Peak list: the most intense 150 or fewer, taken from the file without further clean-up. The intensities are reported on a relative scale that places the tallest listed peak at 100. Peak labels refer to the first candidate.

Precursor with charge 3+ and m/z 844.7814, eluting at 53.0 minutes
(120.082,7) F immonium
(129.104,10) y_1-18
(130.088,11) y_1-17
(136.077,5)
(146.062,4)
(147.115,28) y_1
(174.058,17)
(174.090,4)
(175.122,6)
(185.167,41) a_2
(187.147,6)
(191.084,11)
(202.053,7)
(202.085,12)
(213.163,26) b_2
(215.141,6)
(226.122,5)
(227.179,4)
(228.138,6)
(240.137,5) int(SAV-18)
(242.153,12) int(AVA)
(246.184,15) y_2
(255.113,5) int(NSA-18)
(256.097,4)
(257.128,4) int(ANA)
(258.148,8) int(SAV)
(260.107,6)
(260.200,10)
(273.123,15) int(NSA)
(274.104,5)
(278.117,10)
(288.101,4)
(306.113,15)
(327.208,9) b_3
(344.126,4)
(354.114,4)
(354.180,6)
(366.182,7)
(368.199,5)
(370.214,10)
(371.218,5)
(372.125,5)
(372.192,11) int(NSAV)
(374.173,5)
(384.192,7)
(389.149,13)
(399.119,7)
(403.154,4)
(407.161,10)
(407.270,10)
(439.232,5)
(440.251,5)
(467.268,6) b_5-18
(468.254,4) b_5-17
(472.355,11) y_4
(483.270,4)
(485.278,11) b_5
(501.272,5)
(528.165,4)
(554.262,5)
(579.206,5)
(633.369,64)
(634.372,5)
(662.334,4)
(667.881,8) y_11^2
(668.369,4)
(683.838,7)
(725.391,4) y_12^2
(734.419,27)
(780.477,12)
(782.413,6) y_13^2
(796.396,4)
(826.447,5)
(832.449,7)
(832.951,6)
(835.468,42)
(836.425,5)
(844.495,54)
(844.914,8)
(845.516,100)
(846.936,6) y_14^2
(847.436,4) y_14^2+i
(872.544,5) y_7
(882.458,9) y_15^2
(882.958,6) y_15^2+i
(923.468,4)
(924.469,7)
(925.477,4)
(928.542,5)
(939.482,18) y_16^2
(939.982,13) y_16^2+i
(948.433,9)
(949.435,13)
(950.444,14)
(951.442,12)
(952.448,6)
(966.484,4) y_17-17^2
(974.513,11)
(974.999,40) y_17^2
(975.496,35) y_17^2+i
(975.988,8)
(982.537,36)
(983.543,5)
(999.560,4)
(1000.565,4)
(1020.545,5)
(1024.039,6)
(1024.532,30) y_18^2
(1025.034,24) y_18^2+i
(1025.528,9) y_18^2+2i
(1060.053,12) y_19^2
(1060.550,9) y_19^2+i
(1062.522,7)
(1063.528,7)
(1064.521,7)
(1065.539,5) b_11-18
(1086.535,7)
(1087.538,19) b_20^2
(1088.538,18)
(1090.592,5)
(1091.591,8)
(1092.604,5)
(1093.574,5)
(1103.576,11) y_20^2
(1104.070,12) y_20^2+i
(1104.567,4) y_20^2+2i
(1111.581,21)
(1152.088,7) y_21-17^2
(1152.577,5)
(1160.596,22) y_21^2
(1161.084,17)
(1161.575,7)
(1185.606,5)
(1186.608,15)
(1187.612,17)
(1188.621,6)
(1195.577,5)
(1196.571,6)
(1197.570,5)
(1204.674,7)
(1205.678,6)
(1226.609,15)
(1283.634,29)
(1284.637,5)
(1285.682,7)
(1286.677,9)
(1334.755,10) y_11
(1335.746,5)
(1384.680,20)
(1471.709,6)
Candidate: VLNSAVANAENN(+0.98)FSLDREDLIVK
How sure: 70%
Not ruled out: VLNSAVANAEN(+0.98)NFSLDREDLIVK 25%
The fragments leave the site open.
Source protein: Large ribosomal subunit protein uL22 (rplV, A0AB35G097)
Position in protein: 55-77
Organism: Leuconostoc gelidum
Neutral mass: 2531.322 Da

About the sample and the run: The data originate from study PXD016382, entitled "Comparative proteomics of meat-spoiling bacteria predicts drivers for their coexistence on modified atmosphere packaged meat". Conditions of this sample: material: bacterial cells; medium: meat simulation medium; time: exponential growth phase. For digestion, trypsin was used. The instrument in this experiment was Q Exactive HF-X; ions were fragmented by HCD.